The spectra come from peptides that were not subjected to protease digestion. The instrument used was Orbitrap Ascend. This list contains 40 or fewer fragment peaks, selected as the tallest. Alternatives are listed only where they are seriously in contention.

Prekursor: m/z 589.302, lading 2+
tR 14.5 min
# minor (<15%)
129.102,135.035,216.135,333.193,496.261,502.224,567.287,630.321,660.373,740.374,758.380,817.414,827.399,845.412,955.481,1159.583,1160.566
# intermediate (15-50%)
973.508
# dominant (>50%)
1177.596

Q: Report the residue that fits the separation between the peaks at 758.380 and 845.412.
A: A difference of 87.032 is observed; it matches serine (S), residue mass 87.032.

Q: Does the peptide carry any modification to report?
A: Modifications to report: none.

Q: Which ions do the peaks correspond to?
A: y2+ at 333.193 | b4+ at 502.224 | b5+ at 630.321 | b6+ at 758.380 | b7+ at 845.412 | b8+ at 973.508 | b6-H2O+ at 740.374 | b7-H2O+ at 827.399 | a7+ at 817.414 | p+ at 1177.596

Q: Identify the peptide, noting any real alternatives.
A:
  TERDKQSKW - secure, 99%

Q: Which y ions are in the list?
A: y2.

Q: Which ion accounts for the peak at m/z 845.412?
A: m/z 845.412 is due to b7+, that is, the first 7 residues (TERDKQS), charge 1+.

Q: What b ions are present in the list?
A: b4, b5, b6, b7 and b8.